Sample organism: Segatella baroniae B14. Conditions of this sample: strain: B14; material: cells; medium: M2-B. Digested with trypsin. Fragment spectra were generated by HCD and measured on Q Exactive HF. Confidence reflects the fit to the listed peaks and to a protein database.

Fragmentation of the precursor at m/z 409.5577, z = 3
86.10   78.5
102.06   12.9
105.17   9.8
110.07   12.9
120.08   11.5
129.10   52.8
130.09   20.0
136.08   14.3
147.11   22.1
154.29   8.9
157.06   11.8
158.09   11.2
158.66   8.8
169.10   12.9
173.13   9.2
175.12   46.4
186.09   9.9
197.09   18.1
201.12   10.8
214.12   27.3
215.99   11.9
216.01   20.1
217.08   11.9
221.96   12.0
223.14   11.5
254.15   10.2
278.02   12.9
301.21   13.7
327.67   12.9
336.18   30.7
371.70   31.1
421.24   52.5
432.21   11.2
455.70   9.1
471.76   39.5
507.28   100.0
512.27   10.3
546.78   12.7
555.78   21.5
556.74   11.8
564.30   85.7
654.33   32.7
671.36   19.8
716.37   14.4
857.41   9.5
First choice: VNATVAPENRR [firm, 99%]
Modified residues: none
Cleavages seen: 8 of 10
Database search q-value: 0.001
Protein: Immunogenic 23 kDa lipoprotein PG3 (PBR_1942, D8DWB4)
Organism: Segatella baroniae
Specificity: one end was not made by the enzyme
Order taken from the database: P7-E8, N9-R10
Identified fragments: y1 at 175.12; y3++ at 223.14; y5 at 671.36; y5++ at 336.18; y6++ at 371.70; y7++ at 421.24; y8++ at 471.76; y9++ at 507.28; y10++ at 564.30; b2 at 214.12; y1-NH3 at 158.09; y5-NH3 at 654.33; y5-NH3++ at 327.67; y10-NH3++ at 555.78; b2-NH3 at 197.09; internal AP at 169.10; internal TV-CO at 173.13; internal NA at 186.09; internal TV at 201.12; imm. E at 102.06